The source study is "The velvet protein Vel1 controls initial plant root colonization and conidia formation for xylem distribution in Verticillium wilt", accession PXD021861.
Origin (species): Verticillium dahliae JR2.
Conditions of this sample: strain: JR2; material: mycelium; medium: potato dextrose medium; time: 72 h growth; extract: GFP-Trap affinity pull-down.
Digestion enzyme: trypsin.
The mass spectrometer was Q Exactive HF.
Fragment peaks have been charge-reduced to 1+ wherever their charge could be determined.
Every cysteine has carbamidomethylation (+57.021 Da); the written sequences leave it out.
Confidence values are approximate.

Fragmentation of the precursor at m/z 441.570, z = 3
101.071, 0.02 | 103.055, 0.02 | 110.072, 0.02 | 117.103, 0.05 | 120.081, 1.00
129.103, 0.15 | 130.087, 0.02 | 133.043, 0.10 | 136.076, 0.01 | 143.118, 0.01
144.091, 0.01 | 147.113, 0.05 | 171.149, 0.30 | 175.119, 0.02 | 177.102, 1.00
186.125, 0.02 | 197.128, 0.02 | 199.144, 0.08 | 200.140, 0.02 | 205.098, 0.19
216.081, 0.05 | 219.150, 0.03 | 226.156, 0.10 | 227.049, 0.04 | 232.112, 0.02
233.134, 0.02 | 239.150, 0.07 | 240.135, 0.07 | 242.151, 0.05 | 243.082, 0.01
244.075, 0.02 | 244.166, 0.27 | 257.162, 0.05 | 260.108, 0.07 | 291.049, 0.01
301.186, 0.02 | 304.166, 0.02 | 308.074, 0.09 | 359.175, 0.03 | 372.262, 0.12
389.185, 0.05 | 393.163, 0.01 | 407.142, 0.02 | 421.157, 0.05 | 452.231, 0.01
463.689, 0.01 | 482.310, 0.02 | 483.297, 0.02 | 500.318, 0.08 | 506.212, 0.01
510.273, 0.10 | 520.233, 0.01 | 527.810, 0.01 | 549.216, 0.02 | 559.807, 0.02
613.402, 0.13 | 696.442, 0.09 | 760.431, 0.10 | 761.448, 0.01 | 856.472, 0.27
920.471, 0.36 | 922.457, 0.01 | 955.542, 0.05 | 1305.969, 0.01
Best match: GFVVCM[+15.9949]IQKPK
Assignment confidence: 99%
Modified residues: oxidation on M6; Elemental formula: C59H99N15O15S2; Calculated mass: 1321.6887 Da; Share of listed intensity explained: 87%; Cleavages seen: 8 of 10; Measured neutral mass: 1321.688 Da
Peak identities:
101.071: Imm-Q
120.081: Imm-F
129.103: y(1)-H2O
130.087: y(1)-NH3
133.043: Imm-C(cam)
147.113: y(1)
171.149: int VV-CO
177.102: a(2)
199.144: int VV
205.098: b(2)
226.156: y(2)-H2O
232.112: int VC-CO
242.151: y(4)-NH3^2
244.166: y(2)
257.162: int QK
260.108: int VC
304.166: b(3)
308.074: int CM[+15.9949]
359.175: int VVC
372.262: y(3)
389.185: int M[+15.9949]IQ
407.142: int VCM[+15.9949]
421.157: int CM[+15.9949]I
482.310: y(4)-H2O
483.297: y(4)-NH3
500.318: y(4)
506.212: int VVCM[+15.9949]
510.273: y(8)^2
527.810: y(9)-CH4SO^2
549.216: int CM[+15.9949]IQ
559.807: y(9)^2
613.402: y(5)
696.442: y(6)-CH4SO
856.472: y(7)-CH4SO
920.471: y(7)
955.542: y(8)-CH4SO